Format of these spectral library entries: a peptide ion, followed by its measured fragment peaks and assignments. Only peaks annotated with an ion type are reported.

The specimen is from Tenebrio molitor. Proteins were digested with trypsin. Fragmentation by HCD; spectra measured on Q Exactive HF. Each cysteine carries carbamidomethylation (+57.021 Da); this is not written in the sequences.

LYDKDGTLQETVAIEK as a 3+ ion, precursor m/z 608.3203
[129.102:100] = y1-H2O
[130.086:19] = y1-NH3
[136.076:64] = immonium Y
[147.113:42] = y1
[249.159:36] = a2
[258.145:29] = y2-H2O
[276.155:31] = y2
[280.176:27] = y5 2+
[389.240:10] = y3
[450.245:9] = y8-H2O 2+
[460.276:23] = y4
[559.346:9] = y5
[660.394:16] = y6
[692.330:9] = b6
[774.412:8] = b14 2+
[789.436:25] = y7
[793.375:12] = b7
[900.471:11] = y8-NH3
[906.467:36] = b8
[917.490:11] = y8
Certainty: 0.99

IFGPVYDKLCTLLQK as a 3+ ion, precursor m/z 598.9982
[120.081:100] = immonium F
[129.102:37] = y1-H2O
[130.086:14] = y1-NH3
[136.076:69] = immonium Y
[147.113:24] = y1
[233.165:50] = a2
[254.149:11] = int(GPV)
[258.144:16] = y2-NH3
[261.159:13] = b2
[318.180:10] = b3
[502.311:9] = y8 2+
[641.352:10] = y10 2+
[767.919:16] = y13 2+
[875.510:9] = y7
[1118.618:9] = y9
[1281.672:11] = y10
Certainty: 0.99

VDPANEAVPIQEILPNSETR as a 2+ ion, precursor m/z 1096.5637
[169.097:3] = int(PA)
[175.119:5] = y1
[244.093:3] = int(NE)
[276.166:3] = y2
[283.140:10] = int(PAN)
[315.129:6] = int(ANE)
[412.182:14] = int(PANE)
[468.248:3] = int(PIQE)
[483.220:16] = int(PANEA)
[581.329:4] = int(PIQEI)
[582.289:13] = int(PANEAV)
[609.253:3] = b6-NH3
[626.277:5] = b6
[680.287:9] = b7-NH3
[694.413:4] = int(PIQEIL)
[697.315:18] = b7
[703.337:32] = y6
[779.359:6] = b8-NH3
[796.384:17] = b8
[816.422:10] = y7
[929.510:5] = y8
[1058.545:4] = y9
[1186.614:4] = y10
[1379.718:4] = y12-NH3
[1396.744:100] = y12
[1495.808:10] = y13
[1566.849:6] = y14
Certainty: 0.99